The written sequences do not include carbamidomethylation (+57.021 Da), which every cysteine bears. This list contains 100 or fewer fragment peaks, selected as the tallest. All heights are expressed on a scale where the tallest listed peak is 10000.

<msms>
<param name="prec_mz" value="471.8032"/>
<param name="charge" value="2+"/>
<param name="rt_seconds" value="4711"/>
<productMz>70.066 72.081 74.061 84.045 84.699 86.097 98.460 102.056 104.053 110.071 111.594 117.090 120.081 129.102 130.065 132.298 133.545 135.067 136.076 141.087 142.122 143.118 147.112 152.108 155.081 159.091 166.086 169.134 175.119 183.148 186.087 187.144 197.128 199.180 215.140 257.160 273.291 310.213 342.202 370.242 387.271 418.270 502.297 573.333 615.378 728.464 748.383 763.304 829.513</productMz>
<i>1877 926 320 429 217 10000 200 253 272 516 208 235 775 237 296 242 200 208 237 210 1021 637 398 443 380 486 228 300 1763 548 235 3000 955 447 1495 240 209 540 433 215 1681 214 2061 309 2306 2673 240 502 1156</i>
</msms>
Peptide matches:
- LTLLDLVR, 99%
Modifications: none; Chemical formula: C43H79N11O12; Error: +0.9 ppm; Share of listed intensity explained: 69%; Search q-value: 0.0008
Fragment matches: 86.10 [Imm-L/I], 187.14 [a2+], 728.46 [y6+], 615.38 [y5+], 502.30 [y4+], 175.12 [y1+], 387.27 [y3+], 215.14 [b2+], 829.51 [y7+], 197.13 [b2-H2O+], 72.08 [Imm-V], 310.21 [b3-H2O+], 342.20 [int(LLD)], 74.06 [Imm-T], 257.16 [y2-NH3+], 370.24 [y3-NH3+]

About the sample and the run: This sample is of Ovis aries origin. Experimental condition: strain: hair sheep. The proteins had been digested by trypsin. Acquisition was done on Q Exactive Plus.